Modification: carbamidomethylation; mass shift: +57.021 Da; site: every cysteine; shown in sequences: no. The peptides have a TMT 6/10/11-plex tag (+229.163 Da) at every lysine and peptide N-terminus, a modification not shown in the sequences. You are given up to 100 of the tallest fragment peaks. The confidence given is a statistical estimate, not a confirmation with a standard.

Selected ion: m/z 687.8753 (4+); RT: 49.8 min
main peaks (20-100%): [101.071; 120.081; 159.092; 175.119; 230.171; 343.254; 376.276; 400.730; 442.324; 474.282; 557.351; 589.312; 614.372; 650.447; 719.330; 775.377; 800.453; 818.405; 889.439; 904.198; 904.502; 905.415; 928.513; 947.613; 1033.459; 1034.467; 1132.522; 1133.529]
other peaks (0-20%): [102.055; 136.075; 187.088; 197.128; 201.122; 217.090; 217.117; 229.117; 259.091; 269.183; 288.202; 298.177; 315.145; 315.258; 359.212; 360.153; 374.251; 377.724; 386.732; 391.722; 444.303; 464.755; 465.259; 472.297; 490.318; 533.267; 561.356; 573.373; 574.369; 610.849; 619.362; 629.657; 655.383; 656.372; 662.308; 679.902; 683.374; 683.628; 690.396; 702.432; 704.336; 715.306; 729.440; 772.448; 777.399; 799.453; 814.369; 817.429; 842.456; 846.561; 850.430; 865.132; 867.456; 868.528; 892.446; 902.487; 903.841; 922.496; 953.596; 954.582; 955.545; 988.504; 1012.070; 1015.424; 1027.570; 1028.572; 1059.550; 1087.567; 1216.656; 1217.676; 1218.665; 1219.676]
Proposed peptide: LPPLPVTPGM(ox)EGAGVVVAVGEGVSDR - very likely, 90%
Precursor error: -0.3 ppm
Intensity explained: 24%
Cleavages seen: 12 of 25
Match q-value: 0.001
Protein match: Synaptic vesicle membrane protein VAT-1 homolog (Vat1, Q3MIE4)
Assigned peaks:
- b4, 650.447
- y1, 175.119
- y7, 719.330
- b1, 343.254
- cleaved tag, 230.171
- b7, 947.613
- y8, 818.405
- y9, 889.439
- y5, 533.267
- y10, 988.504
- int(PVT), 298.177
- b6, 846.561
- imm. E, 102.055
- a1, 315.258
- y11, 1087.567
- y3-NH3, 360.153
- p-H2O++++, 683.374
- y6, 662.308
- y19-H2O++, 892.446
- p-NH3++++, 683.628

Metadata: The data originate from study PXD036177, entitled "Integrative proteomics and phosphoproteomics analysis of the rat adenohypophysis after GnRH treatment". Taxonomy: Rattus norvegicus. Peptides were generated by digestion with trypsin. Fragment spectra were generated by HCD and measured on Q Exactive HF.